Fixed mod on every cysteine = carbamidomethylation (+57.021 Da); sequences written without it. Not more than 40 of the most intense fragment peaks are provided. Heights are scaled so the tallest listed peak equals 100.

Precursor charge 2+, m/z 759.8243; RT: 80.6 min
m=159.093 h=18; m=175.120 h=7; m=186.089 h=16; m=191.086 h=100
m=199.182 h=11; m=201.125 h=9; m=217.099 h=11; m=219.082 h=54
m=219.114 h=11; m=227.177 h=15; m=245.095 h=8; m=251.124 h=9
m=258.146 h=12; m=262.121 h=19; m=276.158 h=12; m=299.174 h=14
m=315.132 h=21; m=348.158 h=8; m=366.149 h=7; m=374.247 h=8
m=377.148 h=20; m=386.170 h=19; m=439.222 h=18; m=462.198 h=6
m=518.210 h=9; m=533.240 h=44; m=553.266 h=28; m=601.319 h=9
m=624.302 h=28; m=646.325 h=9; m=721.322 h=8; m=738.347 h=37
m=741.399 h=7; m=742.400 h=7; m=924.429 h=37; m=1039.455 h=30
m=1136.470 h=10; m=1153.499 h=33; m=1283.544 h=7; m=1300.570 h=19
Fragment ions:
276.16  y2 +EK
439.22  y3 +Y
553.27  y4 +N
624.30  y5 +A
738.35  y6 +N
924.43  y7 +W
1039.46  y8 +D
1153.50  y9 +N
1300.57  y10 +F
219.08  b2 +SM
366.15  b3 +F
258.15  y2-H2O
721.32  y6-NH3
1136.47  y9-NH3
1283.54  y10-NH3
191.09  a2
186.09  internal NA
262.12  internal FN
377.15  internal FND
159.09  Imm-W
ID: SMFNDWNANYEK [0.99]
PTMs: none
Molecular formula: C67H91N17O22S
Mass error: +6.3 ppm
Cleavages seen: 9 of 11
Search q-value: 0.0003
Source protein: V-type proton ATPase subunit C (692828, Q2F673)
Observed mass: 1517.634 Da
Stretches of unproven order: S1-M2, E11-K12

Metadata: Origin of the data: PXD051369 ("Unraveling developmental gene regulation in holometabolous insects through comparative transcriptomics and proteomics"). The specimen is from Bombyx mori. Conditions of this sample: material: whole animal; time: egg, freshly laid (white); stage: egg. Cleaved with trypsin. Acquisition details: instrument Orbitrap Exploris 480, fragmentation HCD.